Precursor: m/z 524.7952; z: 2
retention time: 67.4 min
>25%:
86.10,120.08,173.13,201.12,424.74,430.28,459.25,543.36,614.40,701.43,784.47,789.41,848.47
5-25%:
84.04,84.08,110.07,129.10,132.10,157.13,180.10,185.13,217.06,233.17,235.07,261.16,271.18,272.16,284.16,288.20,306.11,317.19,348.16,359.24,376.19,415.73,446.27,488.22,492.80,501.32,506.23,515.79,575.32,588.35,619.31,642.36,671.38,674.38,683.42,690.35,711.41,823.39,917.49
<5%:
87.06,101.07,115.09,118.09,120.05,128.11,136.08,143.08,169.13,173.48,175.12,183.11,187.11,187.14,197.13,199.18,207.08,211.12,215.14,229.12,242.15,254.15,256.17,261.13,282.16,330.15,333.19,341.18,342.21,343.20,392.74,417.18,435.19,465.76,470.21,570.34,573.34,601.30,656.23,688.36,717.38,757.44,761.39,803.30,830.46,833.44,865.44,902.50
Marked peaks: 132.10 is y1 +L, 288.20 is y2 +R, 359.24 is y3 +A, 430.28 is y4 +A, 543.36 is y5 +L, 614.40 is y6 +A, 701.43 is y7 +S, 848.47 is y8 +M[+15.9949], 424.74 is y8++, 201.12 is b2 +SL, 348.16 is b3 +M[+15.9949], 435.19 is b4 +S, 506.23 is b5 +A, 619.31 is b6 +L, 690.35 is b7 +A, 761.39 is b8 +A, 917.49 is b9 +R, 459.25 is b9++, 271.18 is y2-NH3, 342.21 is y3-NH3, 683.42 is y7-H2O, 784.47 is y8-CH4SO, 830.46 is y8-H2O, 392.74 is y8-CH4SO++, 415.73 is y8-H2O++, 183.11 is b2-H2O, 284.16 is b3-CH4SO, 330.15 is b3-H2O, 417.18 is b4-H2O, 488.22 is b5-H2O, 601.30 is b6-H2O, 173.13 is a2, 492.80 is parent-CH4SO++, 515.79 is parent-H2O++, 115.09 is AA-CO internal, 143.08 is AA internal, 157.13 is AL-CO internal, 185.13 is AL internal, 207.08 is M[+15.9949]S-CO internal, 217.06 is M[+15.9949]S-H2O internal, 235.07 is M[+15.9949]S internal, 254.15 is SAL-H2O internal, 256.17 is ALA internal, 261.13 is LM[+15.9949] internal, 272.16 is SAL internal, 306.11 is M[+15.9949]SA internal, 343.20 is SALA internal, 86.10 is imm. L/I
Top candidate: SLM[+15.9949]SALAARL
ID confidence: confident, 99%
Matched intensity: 69% | Bond coverage: 8 of 9 | Protein: Bifunctional methylenetetrahydrofolate dehydrogenase/cyclohydrolase, mitochondrial (MTHFD2, P13995) | Location: 5-14

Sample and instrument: The sample comes from Homo sapiens. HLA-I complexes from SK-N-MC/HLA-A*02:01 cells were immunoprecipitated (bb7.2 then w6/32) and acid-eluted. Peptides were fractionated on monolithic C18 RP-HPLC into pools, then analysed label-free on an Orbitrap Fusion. Sample conditions: run type: fraction series; strain: SK-N-MC expressing HLA-A*02:01; material: cells; health: Ewing sarcoma; treatment: interferon gamma; dose: 100 IU/mL; time: 24 h; extract: HLA class I peptides (bb7.2 immunoprecipitation); fraction: 1. The peptides under study were measured in the absence of a protease digestion step. Precursors were fragmented using HCD; instrument: Orbitrap Fusion.